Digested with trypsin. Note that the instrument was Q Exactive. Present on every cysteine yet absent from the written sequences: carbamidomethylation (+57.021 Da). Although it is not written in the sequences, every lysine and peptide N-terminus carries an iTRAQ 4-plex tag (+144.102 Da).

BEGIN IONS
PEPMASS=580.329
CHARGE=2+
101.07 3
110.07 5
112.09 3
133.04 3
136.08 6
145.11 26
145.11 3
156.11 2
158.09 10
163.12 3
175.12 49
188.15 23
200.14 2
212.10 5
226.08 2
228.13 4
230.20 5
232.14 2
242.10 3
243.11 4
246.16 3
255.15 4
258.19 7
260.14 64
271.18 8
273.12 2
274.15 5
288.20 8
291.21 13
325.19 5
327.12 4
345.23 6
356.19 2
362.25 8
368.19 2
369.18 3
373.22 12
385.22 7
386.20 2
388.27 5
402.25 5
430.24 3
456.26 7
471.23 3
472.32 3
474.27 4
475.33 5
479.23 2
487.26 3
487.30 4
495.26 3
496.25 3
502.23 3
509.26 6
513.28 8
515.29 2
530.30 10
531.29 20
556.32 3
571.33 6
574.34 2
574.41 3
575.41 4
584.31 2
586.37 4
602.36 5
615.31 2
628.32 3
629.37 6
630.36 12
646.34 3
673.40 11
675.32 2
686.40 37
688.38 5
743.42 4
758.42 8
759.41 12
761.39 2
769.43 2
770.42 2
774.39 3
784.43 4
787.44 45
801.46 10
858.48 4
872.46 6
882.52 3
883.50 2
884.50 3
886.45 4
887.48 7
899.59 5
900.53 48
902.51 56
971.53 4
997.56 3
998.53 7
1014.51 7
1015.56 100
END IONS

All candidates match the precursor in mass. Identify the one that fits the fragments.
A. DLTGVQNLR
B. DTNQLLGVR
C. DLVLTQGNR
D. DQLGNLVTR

A
b and y ions matched in the spectrum: 15 for A, 3 for B, 6 for C and 5 for D.

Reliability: 99%
What each peak is:
- 260.14: b1+
- 175.12: y1+
- 900.53: y8+
- 787.44: y7+
- 686.40: y6+
- 145.11: tag ion
- 531.29: b4+
- 630.36: b5+
- 373.22: b2+
- 158.09: y1-NH3+
- 530.30: y4+
- 271.18: y2-NH3+
- 288.20: y2+
- 758.42: b6+
- 513.28: b4-H2O+
- 456.26: b3-H2O+
- 385.22: y3-NH3+
- 345.23: a2+
- 629.37: y5+
- 872.46: b7+
- 402.25: y3+
- 602.36: a5+
- 228.13: internal VQ
- 474.27: b3+
- 243.11: internal QN
- 101.07: Imm-Q
- 112.09: Imm-R-NH3
- 882.52: y8-H2O+
- 200.14: internal VQ-CO
- 769.43: y7-H2O+
- 770.42: y7-NH3+
- 356.19: internal QNL
- 386.20: internal TGVQ
- 232.14: a1+
- 883.50: y8-NH3+